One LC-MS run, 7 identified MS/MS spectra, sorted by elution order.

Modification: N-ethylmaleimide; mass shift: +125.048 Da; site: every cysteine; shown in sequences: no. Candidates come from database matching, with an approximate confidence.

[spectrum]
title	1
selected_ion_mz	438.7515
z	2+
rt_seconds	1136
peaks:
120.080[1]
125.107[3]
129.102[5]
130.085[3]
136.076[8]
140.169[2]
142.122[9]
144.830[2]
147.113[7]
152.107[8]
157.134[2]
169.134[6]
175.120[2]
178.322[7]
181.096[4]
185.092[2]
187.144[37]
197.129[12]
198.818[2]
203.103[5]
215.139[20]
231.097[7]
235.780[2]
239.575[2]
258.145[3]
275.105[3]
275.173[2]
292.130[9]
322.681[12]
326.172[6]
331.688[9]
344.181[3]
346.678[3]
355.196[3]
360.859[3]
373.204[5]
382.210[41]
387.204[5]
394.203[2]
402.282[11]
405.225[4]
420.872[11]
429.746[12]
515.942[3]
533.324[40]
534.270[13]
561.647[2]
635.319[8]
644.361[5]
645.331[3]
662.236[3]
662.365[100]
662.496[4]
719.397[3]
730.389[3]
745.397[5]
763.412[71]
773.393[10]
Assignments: 147.113 y_1+; 402.282 y_3+; 533.324 y_4+; 662.365 y_5+; 331.688 y_5++; 763.412 y_6+; 382.210 y_6++; 215.139 b_2+; 344.181 b_3+; 730.389 b_6+; 129.102 y_1-H2O+; 130.085 y_1-NH3+; 644.361 y_5-H2O+; 322.681 y_5-H2O++; 745.397 y_6-H2O+; 373.204 y_6-H2O++; 197.129 b_2-H2O+; 326.172 b_3-H2O+; 187.144 a_2+; 429.746 p-H2O++; 203.103 internal TE-CO; 231.097 internal TE
Proposed peptides:
* LTEMVRK (secure, 98%)
Calculated monoisotopic mass: 875.4899 Da
Share of listed intensity explained: 73%
Precursor neutral mass: 875.488 Da
Order not shown by the fragments: V5-R6

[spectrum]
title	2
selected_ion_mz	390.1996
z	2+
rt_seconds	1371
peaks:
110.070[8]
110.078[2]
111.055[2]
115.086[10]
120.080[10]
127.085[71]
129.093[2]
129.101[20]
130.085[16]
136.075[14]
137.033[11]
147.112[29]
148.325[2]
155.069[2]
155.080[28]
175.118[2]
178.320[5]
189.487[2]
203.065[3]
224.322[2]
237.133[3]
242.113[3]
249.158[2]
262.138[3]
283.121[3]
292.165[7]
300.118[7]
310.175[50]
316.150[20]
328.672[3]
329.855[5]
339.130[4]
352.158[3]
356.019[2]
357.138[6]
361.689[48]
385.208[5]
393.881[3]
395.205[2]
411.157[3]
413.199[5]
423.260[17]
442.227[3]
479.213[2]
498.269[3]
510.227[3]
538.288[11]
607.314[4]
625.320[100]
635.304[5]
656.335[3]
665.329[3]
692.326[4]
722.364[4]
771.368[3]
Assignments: 147.112 y_1+; 310.175 y_2+; 423.260 y_3+; 538.288 y_4+; 625.320 y_5+; 722.364 y_6+; 361.689 y_6++; 155.080 b_2+; 242.113 b_3+; 357.138 b_4+; 129.101 y_1-H2O+; 130.085 y_1-NH3+; 292.165 y_2-H2O+; 607.314 y_5-H2O+; 339.130 b_4-H2O+; 127.085 a_2+; 203.065 internal SD; 300.118 internal PSD; 316.150 internal SDI; 413.199 internal PSDI; 479.213 internal SDIY; 136.075 immonium Y
Proposed peptides:
* GPSDIYK (secure, 99%)
Calculated monoisotopic mass: 778.3861 Da
Share of listed intensity explained: 79%
Precursor neutral mass: 778.385 Da
Order not shown by the fragments: none

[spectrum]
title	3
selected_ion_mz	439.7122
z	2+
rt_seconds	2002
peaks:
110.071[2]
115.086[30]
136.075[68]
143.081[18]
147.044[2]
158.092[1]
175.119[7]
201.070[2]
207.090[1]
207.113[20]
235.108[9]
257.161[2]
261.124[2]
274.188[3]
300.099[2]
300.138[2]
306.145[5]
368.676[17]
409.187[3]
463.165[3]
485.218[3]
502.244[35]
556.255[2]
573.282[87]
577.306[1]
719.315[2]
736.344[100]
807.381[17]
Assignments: 175.119 y_1+; 274.188 y_2+; 502.244 y_3+; 573.282 y_4+; 736.344 y_5+; 368.676 y_5++; 807.381 y_6+; 143.081 b_2+; 306.145 b_3+; 158.092 y_1-NH3+; 257.161 y_2-NH3+; 485.218 y_3-NH3+; 556.255 y_4-NH3+; 719.315 y_5-NH3+; 115.086 a_2+; 207.113 internal AY-CO; 235.108 internal AY; 300.099 internal AC; 463.165 internal YAC; 136.075 immonium Y
Proposed peptides:
* AAYACVR (secure, 99%)
Calculated monoisotopic mass: 877.4116 Da
Share of listed intensity explained: 97%
Precursor neutral mass: 877.410 Da
Order not shown by the fragments: none

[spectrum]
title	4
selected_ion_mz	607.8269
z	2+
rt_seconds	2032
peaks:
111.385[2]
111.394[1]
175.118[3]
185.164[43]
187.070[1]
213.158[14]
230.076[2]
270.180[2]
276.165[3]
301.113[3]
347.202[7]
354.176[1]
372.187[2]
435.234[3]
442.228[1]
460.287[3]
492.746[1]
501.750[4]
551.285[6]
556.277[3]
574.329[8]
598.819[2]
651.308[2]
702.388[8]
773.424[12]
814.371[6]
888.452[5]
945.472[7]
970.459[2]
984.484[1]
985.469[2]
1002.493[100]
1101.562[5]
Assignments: 175.118 y_1+; 276.165 y_2+; 347.202 y_3+; 460.287 y_4+; 574.329 y_5+; 702.388 y_6+; 773.424 y_7+; 888.452 y_8+; 945.472 y_9+; 1002.493 y_10+; 501.750 y_10++; 1101.562 y_11+; 551.285 y_11++; 213.158 b_2+; 270.180 b_3+; 442.228 b_5+; 984.484 y_10-H2O+; 985.469 y_10-NH3+; 492.746 y_10-H2O++; 185.164 a_2+; 598.819 p-H2O++; 187.070 internal DA; 230.076 internal GGD
Proposed peptides:
* LVGGDAQNLATR (secure, 99%)
Calculated monoisotopic mass: 1213.6415 Da
Share of listed intensity explained: 91%
Protein's organism: Rhodotorula toruloides
Precursor neutral mass: 1213.639 Da
Order not shown by the fragments: none
Probable second peptide in the scan: GGEGVYTDPYR (2+), giving 301.113 b_4+; 435.234 y_3+; 651.308 y_5+; 814.371 y_6+; 970.459 y_8+

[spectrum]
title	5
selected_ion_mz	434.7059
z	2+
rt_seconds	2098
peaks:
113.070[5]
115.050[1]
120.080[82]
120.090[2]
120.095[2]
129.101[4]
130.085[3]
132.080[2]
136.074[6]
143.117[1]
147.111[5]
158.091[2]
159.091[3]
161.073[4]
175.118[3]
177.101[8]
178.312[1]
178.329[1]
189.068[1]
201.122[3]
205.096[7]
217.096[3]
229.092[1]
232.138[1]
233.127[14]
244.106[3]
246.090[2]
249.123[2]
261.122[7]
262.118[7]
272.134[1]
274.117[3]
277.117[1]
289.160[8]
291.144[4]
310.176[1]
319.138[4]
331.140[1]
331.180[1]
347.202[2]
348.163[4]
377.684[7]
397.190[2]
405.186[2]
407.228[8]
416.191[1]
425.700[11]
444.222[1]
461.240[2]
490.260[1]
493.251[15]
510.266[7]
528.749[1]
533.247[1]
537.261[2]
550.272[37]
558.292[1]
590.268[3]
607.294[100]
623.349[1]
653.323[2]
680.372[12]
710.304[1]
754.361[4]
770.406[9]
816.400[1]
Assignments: 175.118 y_1+; 232.138 y_2+; 289.160 y_3+; 493.251 y_5+; 550.272 y_6+; 607.294 y_7+; 754.361 y_8+; 377.684 y_8++; 115.050 b_2+; 262.118 b_3+; 319.138 b_4+; 158.091 y_1-NH3+; 272.134 y_3-NH3+; 533.247 y_6-NH3+; 590.268 y_7-NH3+; 244.106 b_3-H2O+; 291.144 a_4+; 425.700 p-H2O++; 177.101 internal GF-CO; 205.096 internal GF; 120.080 immonium F
Proposed peptides:
* GGFGGGFGGR (secure, 99%)
Calculated monoisotopic mass: 867.3987 Da
Share of listed intensity explained: 69%
Precursor neutral mass: 867.397 Da
Order not shown by the fragments: G6-F7
Probable second peptide in the scan: GMGLYATR (2+), giving 189.068 b_2+; 246.090 b_3+; 347.202 y_3+; 510.266 y_4+; 623.349 y_5+; 680.372 y_6+

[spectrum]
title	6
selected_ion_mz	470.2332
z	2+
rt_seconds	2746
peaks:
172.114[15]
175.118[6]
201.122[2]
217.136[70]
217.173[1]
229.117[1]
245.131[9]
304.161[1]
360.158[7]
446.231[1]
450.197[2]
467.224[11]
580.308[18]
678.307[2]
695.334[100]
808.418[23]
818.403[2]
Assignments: 175.118 y_1+; 304.161 y_2+; 467.224 y_3+; 580.308 y_4+; 695.334 y_5+; 808.418 y_6+; 245.131 b_2+; 360.158 b_3+; 450.197 y_3-NH3+; 678.307 y_5-NH3+; 217.136 a_2+; 201.122 internal ID-CO; 229.117 internal ID
Proposed peptides:
* MIDIYER (secure, 99%)
Calculated monoisotopic mass: 938.4532 Da
Share of listed intensity explained: 93%
Precursor neutral mass: 938.452 Da
Order not shown by the fragments: none

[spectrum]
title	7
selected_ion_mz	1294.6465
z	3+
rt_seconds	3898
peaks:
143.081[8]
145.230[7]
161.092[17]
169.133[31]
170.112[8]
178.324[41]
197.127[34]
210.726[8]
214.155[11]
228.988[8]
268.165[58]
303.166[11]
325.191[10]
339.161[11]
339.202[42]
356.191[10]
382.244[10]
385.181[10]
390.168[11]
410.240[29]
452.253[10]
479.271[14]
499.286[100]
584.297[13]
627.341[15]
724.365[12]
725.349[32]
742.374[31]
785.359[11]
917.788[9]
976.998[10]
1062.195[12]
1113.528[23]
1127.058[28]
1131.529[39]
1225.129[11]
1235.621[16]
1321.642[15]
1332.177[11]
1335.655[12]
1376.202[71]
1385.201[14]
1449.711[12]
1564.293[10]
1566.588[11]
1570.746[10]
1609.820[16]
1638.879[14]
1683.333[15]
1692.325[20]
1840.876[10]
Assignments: 161.092 y_2+; 303.166 y_4+; 499.286 y_6+; 627.341 y_7+; 1376.202 y_29++; 356.191 b_3+; 584.297 b_5+; 742.374 b_7+; 1131.529 b_10+; 1235.621 b_24++; 1335.655 b_26++; 1385.201 b_27++; 1449.711 b_28++; 1692.325 b_33++; 143.081 y_2-H2O+; 339.161 b_3-NH3+; 452.253 b_4-NH3+; 724.365 b_7-H2O+; 725.349 b_7-NH3+; 1113.528 b_10-H2O+; 1127.058 b_21-H2O++; 1683.333 b_33-H2O++; 214.155 a_2+; 169.133 internal PV-CO; 197.127 internal PV; 268.165 internal PVA; 339.202 internal PVAA; 385.181 internal QGAQ; 390.168 internal PYE; 410.240 internal PVAAA; 479.271 internal PPQR
Proposed peptides:
* QINLDGTPYEPPQRPPPPATTGAAEAVETQGAQPVAAAA (probable, 90%)
Calculated monoisotopic mass: 3880.9232 Da
Share of listed intensity explained: 76%
Protein's organism: Rhodotorula toruloides
Precursor neutral mass: 3880.918 Da
Order not shown by the fragments: Q1-N3, L4-D5, G6-T7, P8-E10, P11-A24, E25-A26, T29-A32, P34-V35

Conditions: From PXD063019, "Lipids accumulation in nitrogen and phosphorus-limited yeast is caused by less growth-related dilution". Species in the dataset: Yarrowia lipolytica and Rhodotorula toruloides. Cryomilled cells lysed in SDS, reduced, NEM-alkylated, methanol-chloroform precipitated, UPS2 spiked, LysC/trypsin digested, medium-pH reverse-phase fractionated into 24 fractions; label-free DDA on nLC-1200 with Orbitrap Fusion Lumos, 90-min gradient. Sample details: strain: IFO0880; material: cells; method: label-free data-dependent acquisition, Orbitrap Fusion Lumos. Protease for the digest: trypsin. The technique used to fragment the peptides was HCD.